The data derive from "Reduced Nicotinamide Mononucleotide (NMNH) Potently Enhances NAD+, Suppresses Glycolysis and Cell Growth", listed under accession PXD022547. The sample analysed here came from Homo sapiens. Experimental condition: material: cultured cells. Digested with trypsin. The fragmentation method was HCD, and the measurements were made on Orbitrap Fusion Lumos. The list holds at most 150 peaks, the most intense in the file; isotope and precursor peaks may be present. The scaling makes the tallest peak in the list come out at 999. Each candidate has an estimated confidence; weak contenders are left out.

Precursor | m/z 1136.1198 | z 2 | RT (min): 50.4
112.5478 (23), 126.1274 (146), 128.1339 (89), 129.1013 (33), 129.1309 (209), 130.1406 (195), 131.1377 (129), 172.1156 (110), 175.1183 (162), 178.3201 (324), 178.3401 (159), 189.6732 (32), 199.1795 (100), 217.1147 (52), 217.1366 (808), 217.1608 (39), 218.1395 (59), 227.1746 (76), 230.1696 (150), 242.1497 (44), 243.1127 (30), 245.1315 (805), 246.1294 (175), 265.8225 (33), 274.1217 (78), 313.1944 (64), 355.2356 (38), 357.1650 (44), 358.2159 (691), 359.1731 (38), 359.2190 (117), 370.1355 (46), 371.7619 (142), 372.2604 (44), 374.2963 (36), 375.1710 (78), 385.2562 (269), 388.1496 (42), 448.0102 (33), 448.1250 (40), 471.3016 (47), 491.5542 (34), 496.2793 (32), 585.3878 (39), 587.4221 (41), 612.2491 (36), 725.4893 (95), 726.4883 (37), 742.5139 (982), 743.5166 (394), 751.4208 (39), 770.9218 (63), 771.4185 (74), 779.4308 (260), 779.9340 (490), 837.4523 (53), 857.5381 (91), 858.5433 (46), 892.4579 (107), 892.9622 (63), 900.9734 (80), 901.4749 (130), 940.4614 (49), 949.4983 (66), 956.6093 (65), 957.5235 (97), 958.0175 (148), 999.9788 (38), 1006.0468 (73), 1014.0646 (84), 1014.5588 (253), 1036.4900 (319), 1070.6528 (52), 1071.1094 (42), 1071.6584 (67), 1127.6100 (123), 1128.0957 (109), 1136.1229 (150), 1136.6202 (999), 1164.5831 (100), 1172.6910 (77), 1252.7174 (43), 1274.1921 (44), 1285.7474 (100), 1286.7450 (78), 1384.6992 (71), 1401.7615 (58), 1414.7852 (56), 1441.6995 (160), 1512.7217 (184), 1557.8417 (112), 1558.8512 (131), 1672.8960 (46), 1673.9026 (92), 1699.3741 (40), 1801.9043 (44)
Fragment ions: 175.1183 y1+ +R; 385.2562 y3+ +PL; 742.5139 y4+ +K(tmt); 857.5381 y5+ +D; 956.6093 y6+ +V; 1070.6528 y7+ +N; 1285.7474 y9+ +NT; 1557.8417 y12+ +GSQ; 779.4308 y12++; 1672.8960 y13+ +D; 900.9734 y14++ +Q; 957.5235 y15++ +I; 1014.0646 y16++ +L; 245.1315 b2+ +MI; 358.2159 b3+ +L; 471.3016 b4+ +I; 771.4185 b7+ +QDG; 725.4893 y4-NH3+; 770.9218 y12-NH3++; 892.4579 y14-NH3++; 1512.7217 b14-NH3+; 217.1366 a2+; 1127.6100 precursor-NH3++; 1136.1229 precursor++; 199.1795 internal IL-CO; 227.1746 internal IL; 242.1497 internal IQ; 355.2356 internal LIQ; 388.1496 internal QDGS; 230.1696 cleaved tag; 126.1274 tag reporter; 128.1339 tag reporter; 129.1309 tag reporter; 130.1406 tag reporter; 131.1377 tag reporter; 218.1395 a2+ isotope; 359.2190 b3+ isotope; 726.4883 y4-NH3+ isotope; 743.5166 y4+ isotope; 779.9340 y12++ isotope; 858.5433 y5+ isotope; 892.9622 y14-NH3++ isotope; 901.4749 y14++ isotope; 958.0175 y15++ isotope; 1071.6584 y7+ isotope; 1286.7450 y9+ isotope; 1558.8512 y12+ isotope; 1673.9026 y13+ isotope
Suggested sequence: MILIQDGSQNTNVDK(tmt)PLR (prob. 0.99)
Modifications: a TMT 6/10/11-plex tag on K15
Theoretical neutral mass: 2270.2256 Da
Precursor error: -0.2 ppm
Explained intensity: 65%
Bonds covered: 13 of 17
From protein: Far upstream element-binding protein 2 (KHSRP, Q92945)
Protein positions: 267-284
Organism: Homo sapiens